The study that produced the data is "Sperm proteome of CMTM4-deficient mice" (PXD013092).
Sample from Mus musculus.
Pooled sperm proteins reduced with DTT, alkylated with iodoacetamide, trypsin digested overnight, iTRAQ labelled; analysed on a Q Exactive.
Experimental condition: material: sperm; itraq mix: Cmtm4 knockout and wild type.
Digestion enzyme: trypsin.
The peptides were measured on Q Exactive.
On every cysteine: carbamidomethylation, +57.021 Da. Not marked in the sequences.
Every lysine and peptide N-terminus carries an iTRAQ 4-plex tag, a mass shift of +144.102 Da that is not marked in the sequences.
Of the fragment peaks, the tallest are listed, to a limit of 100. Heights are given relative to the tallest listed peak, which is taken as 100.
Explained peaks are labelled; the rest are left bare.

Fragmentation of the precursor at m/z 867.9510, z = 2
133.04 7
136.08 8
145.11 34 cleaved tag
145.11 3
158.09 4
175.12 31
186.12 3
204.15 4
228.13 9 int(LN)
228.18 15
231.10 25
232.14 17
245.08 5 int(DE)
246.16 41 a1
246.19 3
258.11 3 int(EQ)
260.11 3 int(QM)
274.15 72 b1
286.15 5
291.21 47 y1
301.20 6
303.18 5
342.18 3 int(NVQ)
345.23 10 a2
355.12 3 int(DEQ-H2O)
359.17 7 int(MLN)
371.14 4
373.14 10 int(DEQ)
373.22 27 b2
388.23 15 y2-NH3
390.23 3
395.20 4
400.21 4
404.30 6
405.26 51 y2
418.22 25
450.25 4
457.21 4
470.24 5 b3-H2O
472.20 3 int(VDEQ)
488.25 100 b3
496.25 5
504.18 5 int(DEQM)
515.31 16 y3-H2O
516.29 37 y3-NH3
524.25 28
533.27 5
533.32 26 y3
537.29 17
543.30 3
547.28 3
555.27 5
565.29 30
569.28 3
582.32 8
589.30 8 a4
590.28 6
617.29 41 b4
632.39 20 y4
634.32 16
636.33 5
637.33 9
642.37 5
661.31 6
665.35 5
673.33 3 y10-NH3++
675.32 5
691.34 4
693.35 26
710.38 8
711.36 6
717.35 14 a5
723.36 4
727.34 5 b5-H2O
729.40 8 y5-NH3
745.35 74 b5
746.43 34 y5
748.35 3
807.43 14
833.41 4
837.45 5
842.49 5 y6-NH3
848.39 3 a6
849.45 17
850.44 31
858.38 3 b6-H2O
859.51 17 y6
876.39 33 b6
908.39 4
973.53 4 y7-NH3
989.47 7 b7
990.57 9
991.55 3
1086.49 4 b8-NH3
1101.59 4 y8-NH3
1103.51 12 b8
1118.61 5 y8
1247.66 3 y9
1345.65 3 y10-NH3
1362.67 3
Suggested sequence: EVDEQMLNVQNK
Assignment confidence: near certain, 99%
PTMs: only the fixed ones | Calculated monoisotopic mass: 1733.8862 Da | Mass error: +0.7 ppm | Matched intensity: 63% | Order not fixed by the main ion series: none